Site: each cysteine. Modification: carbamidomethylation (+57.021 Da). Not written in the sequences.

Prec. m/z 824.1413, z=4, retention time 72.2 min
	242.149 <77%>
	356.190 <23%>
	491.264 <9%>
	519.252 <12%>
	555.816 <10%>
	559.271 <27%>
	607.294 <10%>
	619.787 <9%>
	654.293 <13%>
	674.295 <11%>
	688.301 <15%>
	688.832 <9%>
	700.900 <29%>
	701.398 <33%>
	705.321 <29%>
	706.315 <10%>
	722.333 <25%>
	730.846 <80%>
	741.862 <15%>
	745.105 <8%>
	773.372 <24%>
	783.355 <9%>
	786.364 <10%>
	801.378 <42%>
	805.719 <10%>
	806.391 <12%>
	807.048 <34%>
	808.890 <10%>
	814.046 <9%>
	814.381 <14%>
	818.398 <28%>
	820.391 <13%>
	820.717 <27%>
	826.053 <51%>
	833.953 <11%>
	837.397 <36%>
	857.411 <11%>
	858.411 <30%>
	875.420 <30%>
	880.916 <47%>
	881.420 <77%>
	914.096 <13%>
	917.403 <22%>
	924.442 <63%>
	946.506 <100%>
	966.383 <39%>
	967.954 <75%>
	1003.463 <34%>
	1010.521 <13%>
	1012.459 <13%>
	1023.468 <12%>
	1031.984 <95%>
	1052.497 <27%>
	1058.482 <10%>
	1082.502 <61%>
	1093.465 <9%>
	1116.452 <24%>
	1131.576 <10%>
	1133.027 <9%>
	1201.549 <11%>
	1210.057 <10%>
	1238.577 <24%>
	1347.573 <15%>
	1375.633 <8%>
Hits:
1. LQNYGELGPGTTGASSSGAGLHWGGPTQSSAYGK	99%
Explained intensity: 61%
Protein match: Cyclin-dependent kinase 12 (CDK12, Q9NYV4)
Observed mass: 3292.536 Da
Order taken from the database: L1-Q2, G5-E6, P9-G10, G20-L21, G24-K34
Labelled peaks:
ion	m/z
b2	242.149
b3	356.190
b4	519.252
y12 2+	619.787
b6-NH3	688.301
b6	705.321
y7-H2O	722.333
y15 2+	773.372
b7-NH3	801.378
y26 3+	807.048
y16 2+	808.890
b7	818.398
y27 3+	826.053
y17 2+	837.397
b8-H2O	857.411
b8	875.420
y18 2+	880.916
y18 2+ iso1	881.420
y19 2+	924.442
y20 2+	967.954
y21 2+	1003.463
b10-NH3	1012.459
y22-NH3 2+	1023.468
y22 2+	1031.984
y11	1052.497
y23 2+	1082.502
y24 2+	1133.027
y26-NH3 2+	1201.549
y26 2+	1210.057
y12	1238.577
y13	1375.633

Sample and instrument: The origin of the sample is Homo sapiens. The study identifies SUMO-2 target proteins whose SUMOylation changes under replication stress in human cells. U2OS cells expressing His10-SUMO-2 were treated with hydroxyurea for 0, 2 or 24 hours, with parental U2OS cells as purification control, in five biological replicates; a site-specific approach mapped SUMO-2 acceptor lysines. Experimental condition: strain: U2OS; treatment: untreated; time: 0 h; extract: His10-SUMO-2 conjugate purification (denaturing). Cleavage enzyme: trypsin. Fragmentation method: HCD.